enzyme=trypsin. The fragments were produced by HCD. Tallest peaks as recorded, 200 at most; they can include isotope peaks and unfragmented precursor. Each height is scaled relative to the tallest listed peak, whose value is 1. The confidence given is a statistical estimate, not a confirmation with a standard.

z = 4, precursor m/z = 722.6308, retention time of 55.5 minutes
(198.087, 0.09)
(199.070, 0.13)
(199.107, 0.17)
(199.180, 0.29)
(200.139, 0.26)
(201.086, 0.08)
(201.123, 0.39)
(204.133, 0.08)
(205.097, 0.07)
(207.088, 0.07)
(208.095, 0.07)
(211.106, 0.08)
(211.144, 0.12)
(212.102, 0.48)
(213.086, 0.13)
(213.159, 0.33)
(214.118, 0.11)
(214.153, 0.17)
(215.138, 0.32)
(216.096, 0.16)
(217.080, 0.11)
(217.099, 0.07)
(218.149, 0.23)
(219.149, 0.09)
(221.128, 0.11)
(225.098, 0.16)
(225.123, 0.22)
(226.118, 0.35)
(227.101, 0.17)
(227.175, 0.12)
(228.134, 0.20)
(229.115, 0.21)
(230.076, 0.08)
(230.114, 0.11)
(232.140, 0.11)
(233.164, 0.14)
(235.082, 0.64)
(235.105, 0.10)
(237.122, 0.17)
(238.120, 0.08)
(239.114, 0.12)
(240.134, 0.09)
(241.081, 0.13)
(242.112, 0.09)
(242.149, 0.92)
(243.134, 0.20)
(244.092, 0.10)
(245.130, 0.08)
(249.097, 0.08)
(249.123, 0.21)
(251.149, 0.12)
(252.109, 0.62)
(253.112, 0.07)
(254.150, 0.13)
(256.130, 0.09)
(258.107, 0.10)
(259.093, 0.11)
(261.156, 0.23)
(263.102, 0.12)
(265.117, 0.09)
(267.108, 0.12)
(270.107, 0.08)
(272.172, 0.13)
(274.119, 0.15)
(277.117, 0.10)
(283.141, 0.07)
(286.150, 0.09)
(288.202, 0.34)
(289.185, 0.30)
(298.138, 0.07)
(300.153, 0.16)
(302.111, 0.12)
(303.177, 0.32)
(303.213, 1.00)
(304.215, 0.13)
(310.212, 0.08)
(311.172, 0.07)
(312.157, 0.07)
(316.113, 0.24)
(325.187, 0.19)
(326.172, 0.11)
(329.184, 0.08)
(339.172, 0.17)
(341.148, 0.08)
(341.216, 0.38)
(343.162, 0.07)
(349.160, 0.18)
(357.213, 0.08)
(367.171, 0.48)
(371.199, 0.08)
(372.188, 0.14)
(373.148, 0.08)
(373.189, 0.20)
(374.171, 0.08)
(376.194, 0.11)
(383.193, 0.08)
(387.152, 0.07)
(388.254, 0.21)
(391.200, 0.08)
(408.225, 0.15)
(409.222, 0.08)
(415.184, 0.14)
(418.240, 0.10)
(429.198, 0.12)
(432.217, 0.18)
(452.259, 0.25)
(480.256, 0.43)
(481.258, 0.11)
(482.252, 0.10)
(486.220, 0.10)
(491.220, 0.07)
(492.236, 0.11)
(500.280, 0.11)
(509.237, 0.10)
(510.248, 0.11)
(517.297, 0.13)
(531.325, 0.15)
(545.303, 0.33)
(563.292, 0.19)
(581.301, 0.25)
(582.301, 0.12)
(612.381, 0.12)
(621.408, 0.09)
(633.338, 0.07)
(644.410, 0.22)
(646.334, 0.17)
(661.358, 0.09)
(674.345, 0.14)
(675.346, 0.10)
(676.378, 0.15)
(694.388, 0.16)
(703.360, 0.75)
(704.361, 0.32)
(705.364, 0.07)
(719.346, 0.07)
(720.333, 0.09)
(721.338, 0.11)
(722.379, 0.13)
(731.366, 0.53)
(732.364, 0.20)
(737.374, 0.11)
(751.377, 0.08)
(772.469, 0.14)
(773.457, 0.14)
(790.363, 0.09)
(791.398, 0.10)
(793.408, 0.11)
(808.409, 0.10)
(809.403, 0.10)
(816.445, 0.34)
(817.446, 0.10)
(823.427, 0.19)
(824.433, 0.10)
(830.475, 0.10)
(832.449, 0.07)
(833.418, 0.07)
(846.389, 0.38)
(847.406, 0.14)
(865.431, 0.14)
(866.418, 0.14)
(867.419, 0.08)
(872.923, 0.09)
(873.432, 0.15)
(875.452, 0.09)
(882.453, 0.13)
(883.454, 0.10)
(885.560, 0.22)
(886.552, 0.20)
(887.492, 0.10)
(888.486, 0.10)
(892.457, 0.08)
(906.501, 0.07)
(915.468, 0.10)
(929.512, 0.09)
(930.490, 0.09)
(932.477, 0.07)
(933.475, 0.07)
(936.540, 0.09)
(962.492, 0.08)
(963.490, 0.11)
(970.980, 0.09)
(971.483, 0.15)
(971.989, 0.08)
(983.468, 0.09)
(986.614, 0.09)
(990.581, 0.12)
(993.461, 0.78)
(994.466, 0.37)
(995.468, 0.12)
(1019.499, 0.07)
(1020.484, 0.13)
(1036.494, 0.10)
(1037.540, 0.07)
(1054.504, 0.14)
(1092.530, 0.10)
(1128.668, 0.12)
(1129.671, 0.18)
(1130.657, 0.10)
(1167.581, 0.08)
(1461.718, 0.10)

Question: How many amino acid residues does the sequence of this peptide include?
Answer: 27 residues long.

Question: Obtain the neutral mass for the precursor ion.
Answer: Take the m/z, subtract 1.00728, multiply what remains by 4, and you get 2886.494 Da.

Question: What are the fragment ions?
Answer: 242.149 is internal VAA, 703.360 is y7, 367.171 is b4, 212.102 is b3-H2O, 480.256 is b5, 201.123 is y2-NH3, 816.445 is y8, 704.361 is y7+i, 289.185 is y3, 200.139 is y2-H2O, 452.259 is a5, 581.301 is b6, 316.113 is internal GEE, 218.149 is y2, 388.254 is y4, 325.187 is internal PNI, 823.427 is b8, 563.292 is b6-H2O, 349.160 is b4-H2O, 646.334 is y6, 694.388 is b7, 300.153 is internal IGE, 676.378 is b7-H2O, 873.432 is b16^2+i, 971.483 is b18-NH3^2, 415.184 is internal GEEV, 1054.504 is b10, 517.297 is y5, 582.301 is b6+i, 429.198 is internal IGEE, 481.258 is b5+i, 492.236 is b9^2, 230.114 is b3, 817.446 is y8+i, 1036.494 is b10-H2O, 824.433 is b8+i, 872.923 is b16^2, 970.980 is b18-H2O^2, 983.468 is b9, 971.989 is b18-NH3^2+i, 329.184 is internal NIT, 1167.581 is b11, 705.364 is y7+2i, 311.172 is internal NIT-H2O

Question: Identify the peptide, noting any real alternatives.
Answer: AASHITLEC[Carbamidomethyl]ALQTHPNITIIGEEVAAK
Probability: 0.99

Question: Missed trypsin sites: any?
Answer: Missed cleavages: none.

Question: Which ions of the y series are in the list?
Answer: y2, y3, y4, y5, y6, y7 and y8.

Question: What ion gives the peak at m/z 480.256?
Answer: The peak at m/z 480.256 is assigned to b5, which represents the first 5 residues (AASHI), charge 1+.